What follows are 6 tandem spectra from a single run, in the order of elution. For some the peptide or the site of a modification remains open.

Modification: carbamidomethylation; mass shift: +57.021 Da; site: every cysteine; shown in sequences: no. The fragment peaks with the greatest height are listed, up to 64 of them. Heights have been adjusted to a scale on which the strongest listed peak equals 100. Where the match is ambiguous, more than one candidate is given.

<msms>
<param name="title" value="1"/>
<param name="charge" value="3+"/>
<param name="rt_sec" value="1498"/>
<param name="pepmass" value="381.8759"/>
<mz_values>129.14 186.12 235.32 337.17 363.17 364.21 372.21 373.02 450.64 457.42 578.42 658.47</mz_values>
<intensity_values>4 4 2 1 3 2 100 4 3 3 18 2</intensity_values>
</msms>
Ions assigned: 450.64 b10++, 372.21 y3 or b5
Rank 1: AAGGDKSQGKPK
Conf.: about even, 60%

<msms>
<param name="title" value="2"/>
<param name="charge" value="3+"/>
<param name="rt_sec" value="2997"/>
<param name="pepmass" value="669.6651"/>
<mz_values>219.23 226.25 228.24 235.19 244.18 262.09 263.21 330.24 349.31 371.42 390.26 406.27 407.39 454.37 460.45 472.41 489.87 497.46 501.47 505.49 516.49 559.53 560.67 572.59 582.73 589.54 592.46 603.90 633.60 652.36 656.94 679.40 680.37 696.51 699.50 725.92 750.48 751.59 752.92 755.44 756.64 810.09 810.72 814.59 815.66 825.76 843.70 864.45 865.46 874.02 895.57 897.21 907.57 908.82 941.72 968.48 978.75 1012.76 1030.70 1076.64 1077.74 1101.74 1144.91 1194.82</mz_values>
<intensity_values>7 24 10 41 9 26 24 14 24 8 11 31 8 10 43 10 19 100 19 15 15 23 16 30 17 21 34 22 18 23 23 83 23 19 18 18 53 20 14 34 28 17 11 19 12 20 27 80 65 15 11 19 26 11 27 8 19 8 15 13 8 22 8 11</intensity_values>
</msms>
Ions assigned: 349.31 y3 +MAK, 406.27 y4 +G, 505.49 y5 +V, 592.46 y6 +S, 679.40 y7 +S, 750.48 y8 +A, 864.45 y9 +N, 814.59 b8, 572.59 b11++ +SEL, 895.57 b18++, 699.50 b14-H2O++, 407.39 y4 M+1, 680.37 y7 M+1, 751.59 y8 M+1, 815.66 b8 M+1
Rank 1: GDKTNQGISELNASSVGMAK
Conf.: almost certain, 99%
Modifications: none
Mass error: -0.2 ppm
Order not fixed by the main ion series: G1-I8, S9-L11, A19-K20

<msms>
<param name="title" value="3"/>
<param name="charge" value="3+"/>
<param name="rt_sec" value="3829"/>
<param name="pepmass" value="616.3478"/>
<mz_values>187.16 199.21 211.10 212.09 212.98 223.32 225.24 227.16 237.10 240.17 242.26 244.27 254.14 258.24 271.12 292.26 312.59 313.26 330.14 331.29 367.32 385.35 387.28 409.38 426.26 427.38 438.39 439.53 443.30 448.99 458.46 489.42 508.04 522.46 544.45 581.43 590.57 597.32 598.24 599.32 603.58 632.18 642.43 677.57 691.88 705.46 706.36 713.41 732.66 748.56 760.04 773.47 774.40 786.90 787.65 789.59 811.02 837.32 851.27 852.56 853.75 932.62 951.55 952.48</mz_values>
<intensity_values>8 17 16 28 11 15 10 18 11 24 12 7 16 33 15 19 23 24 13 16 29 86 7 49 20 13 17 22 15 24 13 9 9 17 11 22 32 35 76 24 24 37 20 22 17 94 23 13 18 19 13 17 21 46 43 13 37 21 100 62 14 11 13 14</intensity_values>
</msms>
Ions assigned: 438.39 y3 +YQK, 642.43 y5 +GF, 852.56 y7 +PI, 951.55 y8 +V, 789.59 y14++, 385.35 b3 +RLD, 448.99 b8++, 603.58 b11++ +VPI, 632.18 b12++ +G, 705.46 b13++ +F, 786.90 b14++ +Y, 851.27 b15++ +Q, 242.26 a2, 853.75 y7 M+1
Rank 1: RLDGALNRVPIGFYQK
Conf.: almost certain, 99%
Modifications: none
Mass error: +0.1 ppm
Order not fixed by the main ion series: R1-L2, G4-R8, P10-I11

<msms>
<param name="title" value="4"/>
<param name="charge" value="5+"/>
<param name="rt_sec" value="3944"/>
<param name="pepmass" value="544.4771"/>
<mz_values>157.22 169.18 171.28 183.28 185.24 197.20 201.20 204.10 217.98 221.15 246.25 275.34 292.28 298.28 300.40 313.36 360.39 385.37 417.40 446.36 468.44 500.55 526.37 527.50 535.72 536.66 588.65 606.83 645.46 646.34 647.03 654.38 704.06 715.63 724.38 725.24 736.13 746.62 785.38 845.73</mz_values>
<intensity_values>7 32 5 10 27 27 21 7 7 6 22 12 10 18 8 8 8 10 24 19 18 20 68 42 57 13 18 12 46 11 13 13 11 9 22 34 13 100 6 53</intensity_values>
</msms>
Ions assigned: -
Rank 1: unidentified

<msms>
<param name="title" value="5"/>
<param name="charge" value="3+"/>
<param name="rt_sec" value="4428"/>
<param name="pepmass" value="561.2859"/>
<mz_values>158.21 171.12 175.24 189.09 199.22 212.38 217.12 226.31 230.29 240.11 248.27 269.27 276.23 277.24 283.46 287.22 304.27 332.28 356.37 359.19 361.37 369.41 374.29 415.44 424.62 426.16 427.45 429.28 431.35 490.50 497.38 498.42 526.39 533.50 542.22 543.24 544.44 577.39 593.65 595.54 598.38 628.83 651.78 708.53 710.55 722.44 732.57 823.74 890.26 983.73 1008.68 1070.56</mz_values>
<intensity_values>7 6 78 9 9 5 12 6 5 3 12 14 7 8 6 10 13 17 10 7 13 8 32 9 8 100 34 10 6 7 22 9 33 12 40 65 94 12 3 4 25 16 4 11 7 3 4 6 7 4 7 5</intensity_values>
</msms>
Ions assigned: -
Rank 1: no peptide assigned

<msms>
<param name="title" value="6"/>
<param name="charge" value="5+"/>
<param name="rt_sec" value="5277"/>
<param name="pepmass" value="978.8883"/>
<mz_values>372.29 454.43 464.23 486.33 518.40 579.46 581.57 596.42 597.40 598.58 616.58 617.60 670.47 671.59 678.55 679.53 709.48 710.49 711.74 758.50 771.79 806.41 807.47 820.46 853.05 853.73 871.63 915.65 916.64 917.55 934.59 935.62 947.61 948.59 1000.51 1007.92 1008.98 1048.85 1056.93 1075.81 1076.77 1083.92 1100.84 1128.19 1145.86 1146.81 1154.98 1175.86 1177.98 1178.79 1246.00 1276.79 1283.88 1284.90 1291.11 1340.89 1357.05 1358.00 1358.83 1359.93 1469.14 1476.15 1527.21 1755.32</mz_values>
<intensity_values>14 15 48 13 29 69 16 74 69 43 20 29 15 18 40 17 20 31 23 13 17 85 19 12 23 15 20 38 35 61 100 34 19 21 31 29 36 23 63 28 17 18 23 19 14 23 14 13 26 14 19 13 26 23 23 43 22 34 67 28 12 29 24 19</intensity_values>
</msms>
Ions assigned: -
Rank 1: unknown

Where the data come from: The six runs appear to be processed protein search outputs from a series of related acquisitions on one instrument. Digestion enzyme: trypsin. Fragment m/z values are accurate only to about 0.5.